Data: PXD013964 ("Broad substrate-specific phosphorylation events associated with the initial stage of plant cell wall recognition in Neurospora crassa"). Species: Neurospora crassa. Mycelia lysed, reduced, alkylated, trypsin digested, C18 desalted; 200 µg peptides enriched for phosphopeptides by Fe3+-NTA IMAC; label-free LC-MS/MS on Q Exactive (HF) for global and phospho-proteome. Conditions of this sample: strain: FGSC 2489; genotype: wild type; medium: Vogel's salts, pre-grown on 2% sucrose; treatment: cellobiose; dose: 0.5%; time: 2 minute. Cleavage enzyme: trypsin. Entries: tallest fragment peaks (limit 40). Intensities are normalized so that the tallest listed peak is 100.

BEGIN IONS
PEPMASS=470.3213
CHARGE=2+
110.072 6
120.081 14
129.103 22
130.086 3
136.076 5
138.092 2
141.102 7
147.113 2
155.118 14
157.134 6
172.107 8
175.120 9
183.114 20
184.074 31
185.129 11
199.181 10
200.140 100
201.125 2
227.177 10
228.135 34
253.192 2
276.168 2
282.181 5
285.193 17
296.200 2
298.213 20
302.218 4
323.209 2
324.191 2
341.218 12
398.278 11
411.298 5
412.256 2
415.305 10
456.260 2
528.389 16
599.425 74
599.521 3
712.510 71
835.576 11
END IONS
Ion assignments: 200.140 a2, 599.425 y5, 712.510 y6, 228.135 b2, 298.213 LIA internal, 285.193 y2-NH3, 528.389 y4, 341.218 b3, 185.129 IA internal, 398.278 y3-NH3, 227.177 LI internal, 415.305 y3, 199.181 LI-CO internal, 172.107 y1-NH3, 157.134 IA-CO internal, 411.298 LIAL internal, 302.218 y2, 323.209 b3-H2O, 412.256 b4, 324.191 b3-NH3
Match: NLIALLLR[+14.0157]
Probability: 75%
Alternative assignments: something unlisted (25%)
Measured neutral mass: 938.628 Da